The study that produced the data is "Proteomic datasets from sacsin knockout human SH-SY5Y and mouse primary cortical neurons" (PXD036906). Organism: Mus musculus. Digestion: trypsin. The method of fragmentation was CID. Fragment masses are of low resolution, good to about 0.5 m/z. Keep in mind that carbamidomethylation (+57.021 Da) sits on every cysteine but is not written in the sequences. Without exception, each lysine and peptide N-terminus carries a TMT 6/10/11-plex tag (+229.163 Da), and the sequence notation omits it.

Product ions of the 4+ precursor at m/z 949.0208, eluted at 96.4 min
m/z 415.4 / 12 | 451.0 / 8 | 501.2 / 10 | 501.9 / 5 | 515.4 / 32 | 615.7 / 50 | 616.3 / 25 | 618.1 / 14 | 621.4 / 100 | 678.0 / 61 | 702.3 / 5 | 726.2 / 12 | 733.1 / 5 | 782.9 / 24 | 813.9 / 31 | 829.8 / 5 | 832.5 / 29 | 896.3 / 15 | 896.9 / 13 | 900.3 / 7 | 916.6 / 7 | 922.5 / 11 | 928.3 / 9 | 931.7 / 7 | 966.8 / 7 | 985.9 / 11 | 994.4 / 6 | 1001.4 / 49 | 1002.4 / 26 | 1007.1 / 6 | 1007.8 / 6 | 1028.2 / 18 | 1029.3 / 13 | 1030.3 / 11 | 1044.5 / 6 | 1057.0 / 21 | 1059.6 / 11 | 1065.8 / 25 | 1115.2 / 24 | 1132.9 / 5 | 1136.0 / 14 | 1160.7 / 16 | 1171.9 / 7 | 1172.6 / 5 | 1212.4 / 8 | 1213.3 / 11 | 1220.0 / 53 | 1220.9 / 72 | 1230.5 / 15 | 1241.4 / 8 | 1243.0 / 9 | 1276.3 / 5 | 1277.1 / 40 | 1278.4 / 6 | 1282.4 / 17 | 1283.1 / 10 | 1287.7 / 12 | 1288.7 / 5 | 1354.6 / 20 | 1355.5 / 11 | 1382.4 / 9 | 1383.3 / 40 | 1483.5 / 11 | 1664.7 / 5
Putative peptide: KLEAEPDLPLVQPVFITVDPERDDVAAMAR
Est. probability: 90%
Alternative assignments: none
Modified residues: only the fixed ones | Molecular formula: C164[13C]8H280N40[15N]2O51S | Calculated monoisotopic mass: 3792.0537 Da | Error: +0.1 ppm | Protein: Protein SCO2 homolog, mitochondrial (Sco2, Q8VCL2) | Protein's organism: Mus musculus | Neutral mass: 3792.054 Da | Order not fixed by the main ion series: K1-E3, P6-D7, P13-V14, I16-D19, P20-D23, V25-R30
Ion assignments: b3++ at 415.4, b4++ at 451.0, y5-H2O at 501.2, b5++ at 515.4, y11++ at 615.7, y6 at 618.1, b7++ at 621.4, b8++ at 678.0, b9++ at 726.2, y7 at 733.1, b10++ at 782.9, y22+++ at 813.9, y15++ at 829.8, b11++ at 832.5, b12++ at 896.3, b4 at 900.3, b14++ at 994.4, y18++ at 1001.4, y19++ at 1065.8, y21++ at 1171.9, y11-H2O at 1212.4, y22++ at 1220.0, y11 at 1230.5, b7 at 1241.4, y23++ at 1277.1, b19++ at 1282.4, b8 at 1354.6, b8 M+1 at 1355.5, y25++ at 1382.4